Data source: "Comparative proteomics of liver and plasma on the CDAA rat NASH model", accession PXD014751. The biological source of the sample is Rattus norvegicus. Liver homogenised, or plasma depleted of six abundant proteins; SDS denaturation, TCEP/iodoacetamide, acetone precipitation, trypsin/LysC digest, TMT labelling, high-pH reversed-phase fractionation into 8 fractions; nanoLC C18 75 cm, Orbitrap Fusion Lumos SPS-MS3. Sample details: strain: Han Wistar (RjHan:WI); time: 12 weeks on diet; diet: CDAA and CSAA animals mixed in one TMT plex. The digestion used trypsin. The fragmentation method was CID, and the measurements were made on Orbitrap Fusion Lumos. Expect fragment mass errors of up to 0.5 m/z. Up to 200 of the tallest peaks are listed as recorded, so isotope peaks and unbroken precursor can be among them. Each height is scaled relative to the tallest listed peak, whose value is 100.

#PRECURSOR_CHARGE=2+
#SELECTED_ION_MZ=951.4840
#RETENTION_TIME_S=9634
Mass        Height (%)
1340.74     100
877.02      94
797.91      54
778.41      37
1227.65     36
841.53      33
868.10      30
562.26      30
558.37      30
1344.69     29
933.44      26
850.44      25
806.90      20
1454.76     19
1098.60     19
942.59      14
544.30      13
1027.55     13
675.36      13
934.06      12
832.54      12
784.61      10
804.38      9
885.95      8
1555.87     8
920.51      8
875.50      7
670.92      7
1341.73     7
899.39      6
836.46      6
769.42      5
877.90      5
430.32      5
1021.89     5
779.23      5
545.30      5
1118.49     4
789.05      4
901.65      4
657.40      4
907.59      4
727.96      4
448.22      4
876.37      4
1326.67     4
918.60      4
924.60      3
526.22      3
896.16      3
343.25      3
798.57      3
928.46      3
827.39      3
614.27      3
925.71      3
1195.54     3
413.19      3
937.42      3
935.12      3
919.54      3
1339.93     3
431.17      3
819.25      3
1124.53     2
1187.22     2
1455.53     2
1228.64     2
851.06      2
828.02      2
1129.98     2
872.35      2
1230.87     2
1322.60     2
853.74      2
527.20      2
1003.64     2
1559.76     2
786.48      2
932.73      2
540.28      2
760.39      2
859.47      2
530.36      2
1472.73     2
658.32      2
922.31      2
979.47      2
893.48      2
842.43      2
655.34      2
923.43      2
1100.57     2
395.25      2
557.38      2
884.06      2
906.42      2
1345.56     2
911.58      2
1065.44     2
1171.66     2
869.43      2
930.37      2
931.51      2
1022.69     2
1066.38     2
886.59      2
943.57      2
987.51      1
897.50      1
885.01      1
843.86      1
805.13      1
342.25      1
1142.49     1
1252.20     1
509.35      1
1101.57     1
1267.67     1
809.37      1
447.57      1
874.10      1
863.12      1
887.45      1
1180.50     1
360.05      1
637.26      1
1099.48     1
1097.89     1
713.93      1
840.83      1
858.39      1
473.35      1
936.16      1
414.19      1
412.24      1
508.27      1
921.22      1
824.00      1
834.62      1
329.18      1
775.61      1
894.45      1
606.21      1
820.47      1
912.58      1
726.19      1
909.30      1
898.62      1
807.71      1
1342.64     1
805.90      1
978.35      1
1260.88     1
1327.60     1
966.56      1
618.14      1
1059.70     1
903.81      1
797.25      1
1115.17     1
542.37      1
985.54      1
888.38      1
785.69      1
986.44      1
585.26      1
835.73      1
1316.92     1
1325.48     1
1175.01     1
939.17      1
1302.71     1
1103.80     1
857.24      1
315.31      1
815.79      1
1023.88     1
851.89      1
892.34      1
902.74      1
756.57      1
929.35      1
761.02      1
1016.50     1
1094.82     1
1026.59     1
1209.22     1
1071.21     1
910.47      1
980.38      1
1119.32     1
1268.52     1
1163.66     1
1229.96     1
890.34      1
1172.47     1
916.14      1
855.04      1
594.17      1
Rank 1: [+229.1629]-LSQPEDQAEINTGSAL
Confidence: 99%
Share of listed intensity explained: 39%; Cleavages seen: 11 of 15; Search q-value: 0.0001
Fragment ions: 343.25 [b1] | 430.32 [b2] | 448.22 [y5] | 530.36 [a3] | 540.28 [b3-H2O] | 544.30 [y6-H2O] | 558.37 [b3] | 562.26 [y6] | 657.40 [y7-H2O] | 675.36 [y7] | 784.61 [b5] | 785.69 [b5 isotope] | 786.48 [y8-H2O] | 804.38 [y8] | 875.50 [y9] | 876.37 [y9 isotope] | 942.59 [prec-H2O++] | 1003.64 [y10] | 1027.55 [b7] | 1098.60 [b8] | 1099.48 [b8 isotope] | 1118.49 [y11] | 1119.32 [y11 isotope] | 1227.65 [b9] | 1228.64 [b9 isotope] | 1326.67 [y13-H2O] | 1340.74 [b10] | 1341.73 [b10 isotope] | 1344.69 [y13] | 1345.56 [y13 isotope] | 1454.76 [b11] | 1472.73 [y14] | 1555.87 [b12] | 1559.76 [y15]